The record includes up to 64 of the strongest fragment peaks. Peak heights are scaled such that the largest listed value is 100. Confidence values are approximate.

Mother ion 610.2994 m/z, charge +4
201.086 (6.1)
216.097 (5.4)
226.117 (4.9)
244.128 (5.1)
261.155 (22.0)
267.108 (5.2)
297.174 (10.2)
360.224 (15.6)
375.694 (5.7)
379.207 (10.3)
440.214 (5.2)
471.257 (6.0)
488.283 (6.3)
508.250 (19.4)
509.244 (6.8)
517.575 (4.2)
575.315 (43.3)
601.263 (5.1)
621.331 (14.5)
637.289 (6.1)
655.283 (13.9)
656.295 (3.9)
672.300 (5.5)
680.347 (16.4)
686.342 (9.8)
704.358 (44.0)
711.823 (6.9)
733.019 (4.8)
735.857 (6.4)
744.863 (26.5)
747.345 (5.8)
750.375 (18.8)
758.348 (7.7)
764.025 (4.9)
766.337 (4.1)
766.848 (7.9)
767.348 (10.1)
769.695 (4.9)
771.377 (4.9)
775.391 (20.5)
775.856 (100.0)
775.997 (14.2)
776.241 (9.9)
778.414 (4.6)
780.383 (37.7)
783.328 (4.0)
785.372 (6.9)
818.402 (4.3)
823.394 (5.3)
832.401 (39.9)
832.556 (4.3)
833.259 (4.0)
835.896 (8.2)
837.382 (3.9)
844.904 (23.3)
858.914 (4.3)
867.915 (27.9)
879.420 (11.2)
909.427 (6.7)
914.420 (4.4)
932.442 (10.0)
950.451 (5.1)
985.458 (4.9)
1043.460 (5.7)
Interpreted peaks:
y2+ +NK: 261.16
y3+ +V: 360.22
y4+ +Q: 488.28
y5+ +S: 575.32
y6+ +E: 704.36
y7+ +A: 775.39
y12++: 680.35
y13++ +E: 744.86
y14++ +A: 780.38
y15++ +E: 844.90
y16++ +E: 909.43
y19+++ +HEL: 733.02
b3+ +IQH: 379.21
b4+ +E: 508.25
b5+ +L: 621.33
b6+ +E: 750.38
b6++: 375.69
b7+ +E: 879.42
b7++: 440.21
b8+ +A: 950.45
b13++: 775.86
b13+++: 517.58
b14++ +I: 832.40
b15++ +A: 867.92
b16++ +E: 932.44
y2-NH3+: 244.13
y4-NH3+: 471.26
y6-H2O+: 686.34
y13-H2O++: 735.86
y14-H2O++: 771.38
y15-H2O++: 835.90
b13-H2O++: 766.85
b13-NH3++: 767.35
b14-H2O++: 823.39
b15-H2O++: 858.91
internal-EA: 201.09
internal-SQ: 216.10
internal-HE: 267.11
Leading candidate: IQHELEEAEERADIAESQVNK
Match probability: 0.50
Also possible: LQHELEEAEERADIAESQVNK (0.50)
These differ only by I and L, which have the same mass.

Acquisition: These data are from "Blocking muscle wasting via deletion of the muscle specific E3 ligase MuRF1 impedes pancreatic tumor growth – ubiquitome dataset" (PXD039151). The sample was obtained from Mus musculus. Proteins were cut into peptides with trypsin. Spectra from Orbitrap Fusion Lumos, fragmentation method HCD.